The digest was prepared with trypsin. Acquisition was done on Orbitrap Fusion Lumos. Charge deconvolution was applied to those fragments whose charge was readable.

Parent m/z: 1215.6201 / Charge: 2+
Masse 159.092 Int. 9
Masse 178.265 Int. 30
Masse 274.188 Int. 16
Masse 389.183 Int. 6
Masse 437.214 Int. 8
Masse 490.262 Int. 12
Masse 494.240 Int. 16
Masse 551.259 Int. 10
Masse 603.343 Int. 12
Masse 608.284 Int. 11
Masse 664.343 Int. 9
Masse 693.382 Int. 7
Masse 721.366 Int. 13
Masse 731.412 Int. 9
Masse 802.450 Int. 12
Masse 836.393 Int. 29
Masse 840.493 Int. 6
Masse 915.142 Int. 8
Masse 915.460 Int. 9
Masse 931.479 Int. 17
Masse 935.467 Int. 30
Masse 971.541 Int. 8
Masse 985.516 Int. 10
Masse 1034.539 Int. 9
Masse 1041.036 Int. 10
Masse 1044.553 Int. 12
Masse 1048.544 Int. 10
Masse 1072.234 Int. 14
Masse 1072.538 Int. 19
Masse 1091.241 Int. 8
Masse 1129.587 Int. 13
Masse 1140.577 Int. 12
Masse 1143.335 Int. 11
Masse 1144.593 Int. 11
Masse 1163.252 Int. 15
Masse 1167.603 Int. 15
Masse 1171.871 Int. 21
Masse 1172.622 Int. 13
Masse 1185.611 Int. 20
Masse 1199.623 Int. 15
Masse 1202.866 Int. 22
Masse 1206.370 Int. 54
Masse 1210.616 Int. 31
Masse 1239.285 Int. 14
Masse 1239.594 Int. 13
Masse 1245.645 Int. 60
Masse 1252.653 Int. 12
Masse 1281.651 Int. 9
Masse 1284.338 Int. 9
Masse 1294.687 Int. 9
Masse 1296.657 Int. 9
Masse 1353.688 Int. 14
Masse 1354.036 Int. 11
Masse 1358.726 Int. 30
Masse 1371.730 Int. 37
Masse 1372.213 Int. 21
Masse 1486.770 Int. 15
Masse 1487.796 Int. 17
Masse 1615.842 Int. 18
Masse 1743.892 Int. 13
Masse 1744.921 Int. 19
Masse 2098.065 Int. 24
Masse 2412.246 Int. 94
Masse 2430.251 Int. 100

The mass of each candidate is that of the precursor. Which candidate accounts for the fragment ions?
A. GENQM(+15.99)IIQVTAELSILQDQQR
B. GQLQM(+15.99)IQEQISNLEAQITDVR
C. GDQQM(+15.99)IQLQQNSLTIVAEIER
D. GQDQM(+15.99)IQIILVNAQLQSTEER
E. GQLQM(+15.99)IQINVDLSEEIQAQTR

Option: B; peptide: GQLQM(+15.99)IQEQISNLEAQITDVR. b and y ions matched to peaks: 0 for A, 13 for B, 1 for C, 0 for D and 2 for E.

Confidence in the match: 0.99
Assigned peaks: 1245.645 (y11); 1358.726 (y12); 1185.611 (b10); 1615.842 (y14); 931.479 (y8); 274.188 (y2); 1486.770 (y13); 1167.603 (b10-H2O); 1743.892 (y15); 802.450 (y7); 1044.553 (y9); 603.343 (y5); 490.262 (y4); 731.412 (y6); 389.183 (internal LQM(+15.99))